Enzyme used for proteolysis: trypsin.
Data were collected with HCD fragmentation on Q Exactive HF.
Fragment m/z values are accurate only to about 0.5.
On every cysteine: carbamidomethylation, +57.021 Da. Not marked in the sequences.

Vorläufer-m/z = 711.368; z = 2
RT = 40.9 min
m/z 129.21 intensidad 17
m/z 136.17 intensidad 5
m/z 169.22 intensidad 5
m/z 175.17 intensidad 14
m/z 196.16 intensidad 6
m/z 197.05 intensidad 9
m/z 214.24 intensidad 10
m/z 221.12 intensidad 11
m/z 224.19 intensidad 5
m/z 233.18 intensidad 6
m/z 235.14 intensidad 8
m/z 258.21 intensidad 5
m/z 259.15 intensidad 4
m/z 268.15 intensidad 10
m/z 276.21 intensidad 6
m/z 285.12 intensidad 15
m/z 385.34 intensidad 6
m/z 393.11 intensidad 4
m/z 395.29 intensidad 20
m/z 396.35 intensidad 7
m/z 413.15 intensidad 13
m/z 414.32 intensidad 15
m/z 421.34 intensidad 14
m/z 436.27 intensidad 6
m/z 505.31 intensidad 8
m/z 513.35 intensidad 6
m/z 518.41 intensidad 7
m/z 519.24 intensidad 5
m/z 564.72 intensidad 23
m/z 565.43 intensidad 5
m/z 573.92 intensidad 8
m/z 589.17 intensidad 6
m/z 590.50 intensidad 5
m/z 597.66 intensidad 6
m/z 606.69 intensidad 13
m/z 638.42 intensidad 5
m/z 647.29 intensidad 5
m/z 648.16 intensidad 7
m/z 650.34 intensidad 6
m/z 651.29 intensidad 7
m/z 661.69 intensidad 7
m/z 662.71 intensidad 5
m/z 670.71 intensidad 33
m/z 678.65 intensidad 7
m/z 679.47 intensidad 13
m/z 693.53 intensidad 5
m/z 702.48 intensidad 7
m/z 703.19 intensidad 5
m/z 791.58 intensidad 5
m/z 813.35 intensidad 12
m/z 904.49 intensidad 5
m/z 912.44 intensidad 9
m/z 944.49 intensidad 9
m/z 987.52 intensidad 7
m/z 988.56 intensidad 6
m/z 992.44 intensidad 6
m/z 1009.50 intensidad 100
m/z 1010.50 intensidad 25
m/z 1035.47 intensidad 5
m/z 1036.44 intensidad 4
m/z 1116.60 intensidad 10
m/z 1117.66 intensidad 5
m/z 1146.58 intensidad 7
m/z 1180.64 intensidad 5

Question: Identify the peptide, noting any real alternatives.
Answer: KFHPVNYDVFR [high, 99%]

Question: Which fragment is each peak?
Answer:
136.17,imm(Y)
175.17,y1
258.21,b2-H2O
276.21,b2
385.34,a3
395.29,b3-H2O
396.35,b3-H2O M+1
413.15,b3
421.34,y3
505.31,y8 2+
573.92,y9 2+
647.29,y10 2+
702.48,precursor-H2O 2+
813.35,y6
912.44,y7
992.44,y8-NH3
1009.50,y8
1010.50,y8 M+1
1146.58,y9

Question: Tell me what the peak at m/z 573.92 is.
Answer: m/z: 573.92 | Ion: y9 2+ | Description: the last 9 residues (HPVNYDVFR), charge 2+

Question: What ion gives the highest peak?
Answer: The peak at m/z 1009.50 is assigned to y8, which represents the last 8 residues (PVNYDVFR), charge 1+.